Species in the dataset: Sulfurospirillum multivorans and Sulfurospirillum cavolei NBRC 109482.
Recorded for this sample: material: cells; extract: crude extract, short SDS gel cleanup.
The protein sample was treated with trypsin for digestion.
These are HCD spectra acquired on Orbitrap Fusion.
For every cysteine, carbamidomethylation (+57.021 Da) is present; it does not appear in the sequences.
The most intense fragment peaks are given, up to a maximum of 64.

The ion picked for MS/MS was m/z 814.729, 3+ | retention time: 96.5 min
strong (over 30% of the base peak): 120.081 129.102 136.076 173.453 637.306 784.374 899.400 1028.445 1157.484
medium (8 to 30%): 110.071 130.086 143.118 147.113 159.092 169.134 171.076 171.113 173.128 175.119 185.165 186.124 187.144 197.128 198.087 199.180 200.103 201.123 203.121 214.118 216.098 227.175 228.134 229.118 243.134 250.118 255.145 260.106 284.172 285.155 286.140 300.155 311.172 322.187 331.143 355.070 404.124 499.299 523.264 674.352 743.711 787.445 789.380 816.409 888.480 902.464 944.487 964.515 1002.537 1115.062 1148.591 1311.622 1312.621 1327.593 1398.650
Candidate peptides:
1) LDPFSTQLVNGLEEDFNSNFR	0.99
PTMs: none; Chemical formula: C108H160N28O37; Theoretical neutral mass: 2441.1499 Da; Explained intensity: 35%; Bond coverage: 12 of 20; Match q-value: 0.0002; Source protein: RelE domain-containing protein (SMUL_0371, A0AA86ALD8); Residues: 207-227; Protein's organism: Sulfurospirillum multivorans
Peak identities: 120.08 imm. F; 175.12 y1; 201.12 a2; 229.12 b2; 285.16 int. NGL; 300.16 int. GLE; 322.19 y2; 523.26 y4; 637.31 y5; 674.35 int. PFSTQL; 784.37 y6; 789.38 b7; 899.40 y7; 902.46 b8; 1028.45 y8; 1157.48 y9; 1327.59 y11